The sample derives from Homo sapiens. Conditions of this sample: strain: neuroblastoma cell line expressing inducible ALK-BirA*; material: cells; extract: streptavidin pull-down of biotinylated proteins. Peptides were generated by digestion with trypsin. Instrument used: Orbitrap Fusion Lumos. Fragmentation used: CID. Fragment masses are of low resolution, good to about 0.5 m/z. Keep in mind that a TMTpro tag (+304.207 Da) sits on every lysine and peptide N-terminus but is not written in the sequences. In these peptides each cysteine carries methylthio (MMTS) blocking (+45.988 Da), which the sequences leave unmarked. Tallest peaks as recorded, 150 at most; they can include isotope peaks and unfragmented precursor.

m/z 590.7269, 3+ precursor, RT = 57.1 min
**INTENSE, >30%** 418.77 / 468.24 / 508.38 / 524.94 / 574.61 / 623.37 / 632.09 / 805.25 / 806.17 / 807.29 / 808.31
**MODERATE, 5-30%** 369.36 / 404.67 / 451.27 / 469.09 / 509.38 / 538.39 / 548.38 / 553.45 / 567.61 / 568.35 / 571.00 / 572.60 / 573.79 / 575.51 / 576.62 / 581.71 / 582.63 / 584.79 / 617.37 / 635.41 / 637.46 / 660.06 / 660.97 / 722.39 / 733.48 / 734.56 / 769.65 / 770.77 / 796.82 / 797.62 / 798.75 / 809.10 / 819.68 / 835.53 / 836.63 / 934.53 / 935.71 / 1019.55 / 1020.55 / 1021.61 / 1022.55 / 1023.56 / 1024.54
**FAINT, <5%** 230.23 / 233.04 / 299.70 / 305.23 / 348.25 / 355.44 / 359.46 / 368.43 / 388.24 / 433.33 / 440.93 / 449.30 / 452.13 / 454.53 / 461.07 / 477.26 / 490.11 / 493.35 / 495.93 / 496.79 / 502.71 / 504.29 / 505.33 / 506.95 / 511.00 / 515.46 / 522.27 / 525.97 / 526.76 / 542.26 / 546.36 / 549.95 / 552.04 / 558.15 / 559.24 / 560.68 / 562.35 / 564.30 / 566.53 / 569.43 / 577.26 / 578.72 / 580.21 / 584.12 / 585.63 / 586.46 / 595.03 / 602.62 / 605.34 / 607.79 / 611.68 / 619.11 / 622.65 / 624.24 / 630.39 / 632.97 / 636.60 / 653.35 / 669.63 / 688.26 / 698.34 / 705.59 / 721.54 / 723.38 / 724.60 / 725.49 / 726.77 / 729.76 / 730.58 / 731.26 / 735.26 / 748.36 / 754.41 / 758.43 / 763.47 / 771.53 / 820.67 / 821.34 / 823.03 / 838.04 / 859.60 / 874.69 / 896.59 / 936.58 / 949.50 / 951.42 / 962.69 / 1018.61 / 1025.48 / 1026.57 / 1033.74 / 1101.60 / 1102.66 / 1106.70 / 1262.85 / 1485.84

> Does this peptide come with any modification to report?
Nope.

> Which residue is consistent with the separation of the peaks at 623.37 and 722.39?
Difference 99.02, in line with valine (V) (residue mass 99.07).

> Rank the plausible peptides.
#1 KVVLVDGK (prob. 0.99)

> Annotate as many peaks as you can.
632.09 b6(2+), 524.94 b4(2+), 468.24 y6(2+) or b3(2+), 574.61 b5(2+), 508.38 y2, 623.37 y3, 835.53 y5, 722.39 y4, 369.36 b1(2+), 451.27 y1, 584.79 parent-H2O(3+), 934.53 y6, 509.38 y2 iso1, 452.13 y1 iso1, 723.38 y4 iso1, 1033.74 y7, 605.34 y3-H2O, 1262.85 b6, 624.24 y3 iso1

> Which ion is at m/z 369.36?
The ion at m/z 369.36 is b1(2+), corresponding to the first residue (K), charge 2+.

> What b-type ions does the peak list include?
b1, b4, b5 and b6.